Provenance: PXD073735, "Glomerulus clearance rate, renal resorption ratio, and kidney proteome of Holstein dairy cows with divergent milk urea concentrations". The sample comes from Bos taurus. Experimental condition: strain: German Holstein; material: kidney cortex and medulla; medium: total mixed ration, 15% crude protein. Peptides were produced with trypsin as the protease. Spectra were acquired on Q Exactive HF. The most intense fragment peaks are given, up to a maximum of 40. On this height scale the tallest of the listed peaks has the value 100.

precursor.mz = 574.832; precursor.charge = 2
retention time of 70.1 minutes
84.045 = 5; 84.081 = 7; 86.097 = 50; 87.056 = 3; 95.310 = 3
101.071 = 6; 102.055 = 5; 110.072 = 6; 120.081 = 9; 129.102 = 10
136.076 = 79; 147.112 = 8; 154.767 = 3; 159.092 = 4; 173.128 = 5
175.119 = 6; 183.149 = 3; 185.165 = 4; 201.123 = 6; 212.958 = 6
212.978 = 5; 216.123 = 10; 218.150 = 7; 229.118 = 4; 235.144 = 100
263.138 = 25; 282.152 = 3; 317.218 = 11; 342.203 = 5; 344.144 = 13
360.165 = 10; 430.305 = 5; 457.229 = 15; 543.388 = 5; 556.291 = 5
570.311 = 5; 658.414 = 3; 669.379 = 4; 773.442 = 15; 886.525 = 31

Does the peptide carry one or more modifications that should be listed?
No reportable modification.

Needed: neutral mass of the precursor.
1147.649 Da, i.e. (m/z − 1.00728) × 2.

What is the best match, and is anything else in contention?
* YVLDDLIVAK [near certain]

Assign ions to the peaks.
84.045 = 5 n/a; 84.081 = 7 immonium K-NH3; 86.097 = 50 immonium L/I; 87.056 = 3 n/a; 95.310 = 3 n/a
101.071 = 6 n/a; 102.055 = 5 n/a; 110.072 = 6 n/a; 120.081 = 9 n/a; 129.102 = 10 y1-H2O
136.076 = 79 immonium Y; 147.112 = 8 y1; 154.767 = 3 n/a; 159.092 = 4 n/a; 173.128 = 5 n/a
175.119 = 6 n/a; 183.149 = 3 n/a; 185.165 = 4 n/a; 201.123 = 6 y2-NH3; 212.958 = 6 n/a
212.978 = 5 n/a; 216.123 = 10 n/a; 218.150 = 7 y2; 229.118 = 4 internal LD; 235.144 = 100 a2
263.138 = 25 b2; 282.152 = 3 n/a; 317.218 = 11 y3; 342.203 = 5 internal DLI; 344.144 = 13 internal LDD
360.165 = 10 n/a; 430.305 = 5 y4; 457.229 = 15 internal LDDL; 543.388 = 5 y5; 556.291 = 5 n/a
570.311 = 5 n/a; 658.414 = 3 y6; 669.379 = 4 n/a; 773.442 = 15 y7; 886.525 = 31 y8

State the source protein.
Exocyst complex component 3 (EXOC3, Q0V8C2), residues 285 to 294.

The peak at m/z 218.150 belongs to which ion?
It is y2 at m/z 218.150: the last 2 residues (AK), charge 1+.

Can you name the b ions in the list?
b2.